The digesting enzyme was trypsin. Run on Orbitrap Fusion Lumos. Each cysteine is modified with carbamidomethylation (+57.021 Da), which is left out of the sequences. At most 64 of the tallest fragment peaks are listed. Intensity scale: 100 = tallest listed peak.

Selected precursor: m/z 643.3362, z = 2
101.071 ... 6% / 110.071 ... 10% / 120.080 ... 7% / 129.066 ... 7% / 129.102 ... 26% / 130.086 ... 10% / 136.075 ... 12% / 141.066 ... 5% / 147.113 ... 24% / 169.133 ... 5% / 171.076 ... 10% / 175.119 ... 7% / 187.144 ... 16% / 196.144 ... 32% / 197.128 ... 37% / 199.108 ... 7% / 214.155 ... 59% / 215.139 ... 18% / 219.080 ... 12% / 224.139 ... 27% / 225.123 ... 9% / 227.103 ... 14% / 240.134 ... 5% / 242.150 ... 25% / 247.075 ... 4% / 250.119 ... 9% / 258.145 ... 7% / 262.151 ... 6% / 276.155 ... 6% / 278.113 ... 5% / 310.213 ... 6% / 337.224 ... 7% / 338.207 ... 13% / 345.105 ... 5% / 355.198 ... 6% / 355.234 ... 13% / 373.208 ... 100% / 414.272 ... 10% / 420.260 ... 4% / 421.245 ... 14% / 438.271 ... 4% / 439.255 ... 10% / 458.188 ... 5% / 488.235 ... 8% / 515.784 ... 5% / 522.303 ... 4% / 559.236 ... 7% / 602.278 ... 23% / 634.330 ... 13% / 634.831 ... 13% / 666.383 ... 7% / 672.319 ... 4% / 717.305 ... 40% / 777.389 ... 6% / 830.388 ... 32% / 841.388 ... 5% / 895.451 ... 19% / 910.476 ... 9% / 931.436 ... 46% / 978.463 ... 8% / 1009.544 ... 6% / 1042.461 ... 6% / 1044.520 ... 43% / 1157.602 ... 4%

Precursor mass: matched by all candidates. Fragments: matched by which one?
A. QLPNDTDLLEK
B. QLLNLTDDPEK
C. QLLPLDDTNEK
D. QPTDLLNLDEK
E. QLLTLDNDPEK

Which one? E, QLLTLDNDPEK. Looking at matched b and y ions, we get 5 for A, 9 for B, 7 for C, 3 for D and 12 for E.

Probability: 99%
Interpreted peaks: 101.071: a1+ | 129.102: y1-H2O+ | 130.086: y1-NH3+ | 147.113: y1+ | 187.144: LT-CO internal | 197.128: LT-H2O internal | 199.108: PE-CO internal | 214.155: a2+ | 215.139: LT internal | 224.139: b2-H2O+ | 225.123: b2-NH3+ | 227.103: PE internal | 242.150: b2+ | 258.145: y2-H2O+ | 276.155: y2+ | 337.224: b3-H2O+ | 338.207: b3-NH3+ | 345.105: DND internal | 355.198: y3-H2O+ | 355.234: b3+ | 373.208: y3+ | 438.271: b4-H2O+ | 439.255: b4-NH3+ | 458.188: LDND internal | 488.235: y4+ | 602.278: y5+ | 634.330: precursor-H2O++ | 634.831: precursor-H2O++ isotope | 666.383: b6-H2O+ | 717.305: y6+ | 830.388: y7+ | 895.451: b8-H2O+ | 931.436: y8+ | 1044.520: y9+ | 1157.602: y10+